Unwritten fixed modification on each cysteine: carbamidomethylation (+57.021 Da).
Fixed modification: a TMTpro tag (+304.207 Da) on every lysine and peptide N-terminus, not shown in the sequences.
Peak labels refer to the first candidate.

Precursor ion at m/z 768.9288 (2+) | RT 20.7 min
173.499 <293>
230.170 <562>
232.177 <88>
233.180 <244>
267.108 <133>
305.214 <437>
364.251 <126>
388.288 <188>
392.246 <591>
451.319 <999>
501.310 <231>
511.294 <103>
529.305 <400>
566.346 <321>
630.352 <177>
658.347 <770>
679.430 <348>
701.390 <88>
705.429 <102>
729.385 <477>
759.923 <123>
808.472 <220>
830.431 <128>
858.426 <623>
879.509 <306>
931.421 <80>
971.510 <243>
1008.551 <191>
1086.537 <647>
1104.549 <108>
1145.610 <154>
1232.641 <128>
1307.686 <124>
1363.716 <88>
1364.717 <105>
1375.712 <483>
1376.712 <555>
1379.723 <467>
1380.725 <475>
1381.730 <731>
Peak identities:
451.319	y1
566.346	y2
679.430	y3
808.472	y4
879.509	y5
1008.551	y6
1145.610	y7
392.246	b1
529.305	b2
658.347	b3
729.385	b4
858.426	b5
971.510	b6
1086.537	b7
511.294	b2-H2O
364.251	a1
501.310	a2
630.352	a3
701.390	a4
830.431	a5
759.923	precursor-H2O²⁺
267.108	internal HE
305.214	whole tag
Ranked matches:
  SHEAELDK, probability 99%
Formula: C54[13C]14H111N13[15N]4O22
Monoisotopic mass: 1535.8441 Da
Explained intensity: 62%
Protein match: Rho GTPase-activating protein 26 (Arhgap26, A0A8I6APL5)
Location: 24-31
Protein's organism: Rattus norvegicus
Observed mass: 1535.843 Da

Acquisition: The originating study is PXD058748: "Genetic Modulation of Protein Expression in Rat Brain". Biological source: Rattus norvegicus. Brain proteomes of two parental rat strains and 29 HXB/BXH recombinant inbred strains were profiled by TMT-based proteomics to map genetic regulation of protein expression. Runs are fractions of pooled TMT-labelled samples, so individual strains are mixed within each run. Experimental condition: material: whole brain. The digest was prepared with trypsin. Instrument: Orbitrap Fusion; fragmentation: HCD.